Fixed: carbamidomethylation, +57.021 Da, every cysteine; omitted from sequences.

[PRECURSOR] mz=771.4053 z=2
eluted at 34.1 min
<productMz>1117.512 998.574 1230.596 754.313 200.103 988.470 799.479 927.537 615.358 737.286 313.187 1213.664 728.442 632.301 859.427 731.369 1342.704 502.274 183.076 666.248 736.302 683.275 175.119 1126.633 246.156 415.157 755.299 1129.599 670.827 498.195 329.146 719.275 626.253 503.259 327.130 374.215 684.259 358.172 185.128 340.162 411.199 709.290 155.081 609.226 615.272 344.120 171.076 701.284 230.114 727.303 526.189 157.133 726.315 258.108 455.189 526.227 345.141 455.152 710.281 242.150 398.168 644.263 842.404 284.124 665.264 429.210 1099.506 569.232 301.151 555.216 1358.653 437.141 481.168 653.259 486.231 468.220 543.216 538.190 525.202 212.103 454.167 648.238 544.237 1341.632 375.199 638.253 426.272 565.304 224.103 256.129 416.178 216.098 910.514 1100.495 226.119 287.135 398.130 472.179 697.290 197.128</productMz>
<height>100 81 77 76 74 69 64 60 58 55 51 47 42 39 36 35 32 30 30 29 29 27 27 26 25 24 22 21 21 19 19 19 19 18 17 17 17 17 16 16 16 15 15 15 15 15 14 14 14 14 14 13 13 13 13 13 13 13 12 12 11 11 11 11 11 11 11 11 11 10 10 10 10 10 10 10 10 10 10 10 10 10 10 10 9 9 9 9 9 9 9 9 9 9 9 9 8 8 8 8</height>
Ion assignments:
175.119	y1
246.156	y2
374.215	y3
502.274	y4
615.358	y5
728.442	y6
799.479	y7
927.537	y8
998.574	y9
1126.633	y10
1213.664	y11
1342.704	y12
200.103	b2
329.146	b3
416.178	b4
544.237	b5
615.272	b6
910.514	y8-NH3
183.076	b2-NH3
398.168	b4-H2O
526.227	b5-H2O
301.151	a3
287.135	int(SQA)
313.187	int(QAI)
327.130	int(QES-H2O)
345.141	int(QES)
426.272	int(QAIL)
Peptide: AQESQAQAILQQAR
Posterior probability: 99%
Alternative assignments: -
Modifications: none
Molecular formula: C63H108N22O23
Theoretical neutral mass: 1540.7958 Da
Precursor mass error: +0.2 ppm
Share of listed intensity explained: 37%
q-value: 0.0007
Protein: Collagen alpha-1(V) chain (COL5A1, P20908)
Species: Homo sapiens
Neutral mass: 1540.796 Da
Termini: one end was not made by the enzyme

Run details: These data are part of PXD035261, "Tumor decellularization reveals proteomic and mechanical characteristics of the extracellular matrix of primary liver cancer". Sample from Homo sapiens. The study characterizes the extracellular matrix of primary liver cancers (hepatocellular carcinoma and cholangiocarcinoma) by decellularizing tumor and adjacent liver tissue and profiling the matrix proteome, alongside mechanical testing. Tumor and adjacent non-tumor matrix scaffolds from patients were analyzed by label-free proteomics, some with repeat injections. Enzymatic digestion was performed using trypsin. Fragmentation by HCD; spectra measured on Orbitrap Fusion Lumos.